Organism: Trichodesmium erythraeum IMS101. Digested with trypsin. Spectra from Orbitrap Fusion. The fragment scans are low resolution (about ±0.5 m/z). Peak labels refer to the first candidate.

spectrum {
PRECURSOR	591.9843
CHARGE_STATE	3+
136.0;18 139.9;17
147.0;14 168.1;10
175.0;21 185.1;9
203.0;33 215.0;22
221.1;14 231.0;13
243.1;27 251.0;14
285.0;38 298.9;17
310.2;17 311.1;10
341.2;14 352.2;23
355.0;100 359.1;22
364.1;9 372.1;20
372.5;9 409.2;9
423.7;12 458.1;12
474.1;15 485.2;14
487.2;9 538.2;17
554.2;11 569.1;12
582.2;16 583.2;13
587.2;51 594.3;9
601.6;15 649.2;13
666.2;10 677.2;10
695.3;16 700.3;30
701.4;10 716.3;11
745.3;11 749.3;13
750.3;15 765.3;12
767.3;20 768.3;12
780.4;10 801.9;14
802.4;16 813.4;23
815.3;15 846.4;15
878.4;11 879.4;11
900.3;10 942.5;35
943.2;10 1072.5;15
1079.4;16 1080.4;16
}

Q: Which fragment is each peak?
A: 147.0 [y1], 310.2 [y2], 409.2 [y3], 538.2 [y4], 666.2 [y5], 767.3 [y6], 1079.4 [y9], 231.0 [b2], 582.2 [b5], 695.3 [b6], 879.4 [b8], 649.2 [y5-NH3], 749.3 [y6-H2O], 878.4 [y7-NH3], 203.0 [a2], 554.2 [a5], 136.0 [immonium Y], 768.3 [y6 13C]

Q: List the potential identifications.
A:
* TETIHLLAQTQEVYK (0.99)

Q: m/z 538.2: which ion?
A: That's y4 at m/z 538.2, in other words the last 4 residues (EVYK), charge 1+.

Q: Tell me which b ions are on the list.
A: b2, b5, b6 and b8.

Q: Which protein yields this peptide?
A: Endonuclease MutS2 (mutS2, Q10ZB7), residues 42 to 56.